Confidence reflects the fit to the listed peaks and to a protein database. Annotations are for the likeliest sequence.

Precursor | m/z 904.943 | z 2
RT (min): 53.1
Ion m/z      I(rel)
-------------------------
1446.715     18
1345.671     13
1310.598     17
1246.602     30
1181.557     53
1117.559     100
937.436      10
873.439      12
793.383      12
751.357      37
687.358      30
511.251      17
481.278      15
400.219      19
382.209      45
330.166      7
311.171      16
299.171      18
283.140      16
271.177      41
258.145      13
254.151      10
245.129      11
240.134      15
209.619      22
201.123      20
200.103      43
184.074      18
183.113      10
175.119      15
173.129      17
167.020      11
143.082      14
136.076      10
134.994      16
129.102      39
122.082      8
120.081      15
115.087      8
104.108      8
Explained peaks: 175.12: y(1), 751.36: y(6), 937.44: y(7), 1181.56: y(9), 1310.60: y(10), 143.08: b(2), 200.10: b(3), 299.17: b(4), 400.22: b(5), 687.36: y(6)-CH4SO, 873.44: y(7)-CH4SO, 1117.56: y(9)-CH4SO, 1246.60: y(10)-CH4SO, 1345.67: y(11)-CH4SO, 1446.72: y(12)-CH4SO, 382.21: b(5)-H2O, 481.28: b(6)-H2O, 115.09: a(2), 271.18: a(4), 240.13: internal-GVT-H2O, 258.15: internal-GVT, 330.17: internal-TVE, 120.08: Imm-F
Likeliest peptide: AAGVTVEPFWPNM(ox)FAR
Probability: 0.99
Modified residues: oxidation on M13; Molecular formula: C84H121N21O22S; Intensity explained: 69%; Cleavages seen: 9 of 15; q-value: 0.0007; Measured neutral mass: 1807.871 Da; Order not shown by the fragments: P8-F9, P11-A15

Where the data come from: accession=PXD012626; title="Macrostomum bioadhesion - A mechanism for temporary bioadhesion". This one is from Macrostomum lignano. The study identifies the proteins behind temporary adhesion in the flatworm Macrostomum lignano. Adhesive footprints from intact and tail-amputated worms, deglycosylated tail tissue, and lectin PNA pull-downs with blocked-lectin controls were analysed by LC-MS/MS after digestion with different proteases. Sample conditions: strain: DV1. The protein sample was treated with trypsin for digestion. Instrument = Q Exactive; fragmentation = HCD.